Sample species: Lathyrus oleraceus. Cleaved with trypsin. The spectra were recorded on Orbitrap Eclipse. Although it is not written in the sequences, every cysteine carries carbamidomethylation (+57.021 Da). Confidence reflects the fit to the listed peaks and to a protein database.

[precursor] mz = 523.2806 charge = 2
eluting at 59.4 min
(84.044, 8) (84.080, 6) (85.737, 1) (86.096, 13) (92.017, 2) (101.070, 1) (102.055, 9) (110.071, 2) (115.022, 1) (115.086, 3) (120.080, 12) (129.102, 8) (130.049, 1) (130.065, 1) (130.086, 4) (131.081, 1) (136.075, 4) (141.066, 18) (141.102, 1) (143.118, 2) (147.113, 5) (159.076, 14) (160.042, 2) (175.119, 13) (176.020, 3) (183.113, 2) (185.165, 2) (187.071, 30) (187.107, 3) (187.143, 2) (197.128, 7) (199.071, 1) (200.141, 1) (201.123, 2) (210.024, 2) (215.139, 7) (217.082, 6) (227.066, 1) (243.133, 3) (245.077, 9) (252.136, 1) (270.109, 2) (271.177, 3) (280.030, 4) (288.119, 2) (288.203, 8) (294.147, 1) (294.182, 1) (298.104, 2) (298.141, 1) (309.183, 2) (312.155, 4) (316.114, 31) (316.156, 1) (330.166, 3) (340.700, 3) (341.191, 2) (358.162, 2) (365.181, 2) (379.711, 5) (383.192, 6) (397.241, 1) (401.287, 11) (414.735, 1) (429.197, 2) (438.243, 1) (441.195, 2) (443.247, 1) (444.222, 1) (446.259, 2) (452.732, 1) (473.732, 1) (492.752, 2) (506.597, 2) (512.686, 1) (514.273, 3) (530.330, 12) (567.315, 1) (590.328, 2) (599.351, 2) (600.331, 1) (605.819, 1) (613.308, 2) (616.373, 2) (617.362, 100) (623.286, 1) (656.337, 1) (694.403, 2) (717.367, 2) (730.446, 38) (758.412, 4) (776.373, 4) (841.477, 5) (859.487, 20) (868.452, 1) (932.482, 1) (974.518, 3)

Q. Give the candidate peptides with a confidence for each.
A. ADEISQ(deam)IIR - confident, 99%

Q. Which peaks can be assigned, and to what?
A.
84.044 imm(E-18)
86.096 imm(L/I)
102.055 imm(E)
159.076 a2
175.119 y1
183.113 internal IS-18
187.071 b2
199.071 internal SQ(deam)-18
201.123 internal IS
215.139 internal EI-28
217.082 internal SQ(deam)
227.066 internal DE-18
243.133 internal EI
245.077 internal DE
271.177 y2-17
288.119 a3
288.203 y2
298.104 b3-18
309.183 y5^2
312.155 internal EIS-18
316.114 b3
330.166 internal EIS
358.162 internal DEI
401.287 y3
429.197 b4
443.247 internal ISQ(deam)I
514.273 precursor-18^2
530.330 y4
599.351 y5-18
600.331 y5-17
617.362 y5
730.446 y6
841.477 y7-18
859.487 y7
974.518 y8

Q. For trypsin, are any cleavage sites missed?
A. None were missed.

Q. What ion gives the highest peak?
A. The identity of the m/z 617.362 peak is y5: the last 5 residues (SQIIR), charge 1+.

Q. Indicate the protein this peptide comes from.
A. ATP synthase subunit alpha, chloroplastic (atpA, P08215, Pisum sativum), residues 6 to 14 (other genes whose proteins hold it: 2).